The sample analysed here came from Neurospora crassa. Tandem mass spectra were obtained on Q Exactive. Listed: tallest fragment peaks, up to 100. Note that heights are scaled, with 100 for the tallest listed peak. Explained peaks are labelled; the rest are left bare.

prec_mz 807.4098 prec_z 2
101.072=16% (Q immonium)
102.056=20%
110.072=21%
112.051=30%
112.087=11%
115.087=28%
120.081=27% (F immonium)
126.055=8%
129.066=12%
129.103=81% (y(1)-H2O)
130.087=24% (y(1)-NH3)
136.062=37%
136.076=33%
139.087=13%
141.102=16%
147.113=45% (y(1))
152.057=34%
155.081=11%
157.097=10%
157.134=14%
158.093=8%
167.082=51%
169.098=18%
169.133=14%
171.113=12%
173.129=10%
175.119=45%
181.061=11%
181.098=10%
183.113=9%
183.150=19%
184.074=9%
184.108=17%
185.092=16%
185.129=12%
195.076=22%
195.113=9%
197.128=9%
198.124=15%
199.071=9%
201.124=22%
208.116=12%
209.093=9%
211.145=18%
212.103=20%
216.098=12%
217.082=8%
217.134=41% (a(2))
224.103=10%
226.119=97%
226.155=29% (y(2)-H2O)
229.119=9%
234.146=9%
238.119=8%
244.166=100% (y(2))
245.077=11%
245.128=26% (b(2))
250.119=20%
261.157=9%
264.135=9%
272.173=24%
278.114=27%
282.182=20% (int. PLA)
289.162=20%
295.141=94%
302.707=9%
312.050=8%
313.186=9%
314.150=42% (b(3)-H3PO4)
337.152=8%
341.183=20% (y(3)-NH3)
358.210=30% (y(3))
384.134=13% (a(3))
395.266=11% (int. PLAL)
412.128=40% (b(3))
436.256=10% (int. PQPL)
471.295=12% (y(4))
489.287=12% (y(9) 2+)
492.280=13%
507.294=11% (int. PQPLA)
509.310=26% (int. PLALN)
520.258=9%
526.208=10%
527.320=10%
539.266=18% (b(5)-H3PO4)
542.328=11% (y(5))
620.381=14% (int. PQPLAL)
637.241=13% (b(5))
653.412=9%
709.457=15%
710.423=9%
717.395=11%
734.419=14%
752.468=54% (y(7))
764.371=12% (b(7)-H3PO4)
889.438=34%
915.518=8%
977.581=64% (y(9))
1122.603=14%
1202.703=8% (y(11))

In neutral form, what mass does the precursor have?
Computed: 1612.805 Da. Method: (m/z − 1.00728) × 2.

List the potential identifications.
PFS[Phospho]PQPQPLALNPK, very high

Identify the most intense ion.
That's y(2) at m/z 244.166, in other words the last 2 residues (PK), charge 1+.

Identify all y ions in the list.
y1, y2, y3, y4, y5, y7, y9 and y11.

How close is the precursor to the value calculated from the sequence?
Calculated m/z: 807.4080; error: +2.2 ppm.

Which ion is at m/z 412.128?
At m/z 412.128 the ion is b(3), which denotes the first 3 residues (PFS), charge 1+.